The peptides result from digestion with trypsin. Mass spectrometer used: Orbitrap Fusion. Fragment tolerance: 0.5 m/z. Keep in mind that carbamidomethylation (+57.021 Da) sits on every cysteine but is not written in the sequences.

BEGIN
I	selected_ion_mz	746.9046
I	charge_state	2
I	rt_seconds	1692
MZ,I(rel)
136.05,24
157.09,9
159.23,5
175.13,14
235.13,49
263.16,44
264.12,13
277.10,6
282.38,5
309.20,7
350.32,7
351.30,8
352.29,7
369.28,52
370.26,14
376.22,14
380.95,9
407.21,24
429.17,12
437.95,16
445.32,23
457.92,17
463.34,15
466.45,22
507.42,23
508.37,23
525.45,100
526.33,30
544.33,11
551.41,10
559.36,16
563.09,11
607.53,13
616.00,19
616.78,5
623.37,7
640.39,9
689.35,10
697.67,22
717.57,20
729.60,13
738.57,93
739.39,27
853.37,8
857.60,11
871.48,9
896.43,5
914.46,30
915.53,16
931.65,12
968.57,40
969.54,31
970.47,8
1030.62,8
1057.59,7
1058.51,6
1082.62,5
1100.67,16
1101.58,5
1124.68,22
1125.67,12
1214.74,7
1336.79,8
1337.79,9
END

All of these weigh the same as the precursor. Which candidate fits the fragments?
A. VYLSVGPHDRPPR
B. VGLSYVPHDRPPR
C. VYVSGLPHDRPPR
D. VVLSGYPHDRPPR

A

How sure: very high
Peaks accounted for: 136.05 [imm(Y)], 157.09 [y1-H2O], 175.13 [y1], 235.13 [a2], 263.16 [b2], 351.30 [y3-H2O], 369.28 [y3], 370.26 [y3 isotope], 376.22 [b3], 437.95 [y7++], 445.32 [b4-H2O], 463.34 [b4], 466.45 [y8++], 507.42 [y4-H2O], 508.37 [y4-NH3], 525.45 [y4], 526.33 [y4 isotope], 544.33 [b5-H2O], 559.36 [y10++], 563.09 [b10++], 616.00 [y11++], 623.37 [y5-NH3], 640.39 [y5], 697.67 [y12++], 857.60 [y7-NH3], 931.65 [y8], 968.57 [b9], 969.54 [b9 isotope], 1030.62 [y9], 1100.67 [y10-NH3], 1101.58 [y10-NH3 isotope], 1124.68 [b10], 1125.67 [b10 isotope]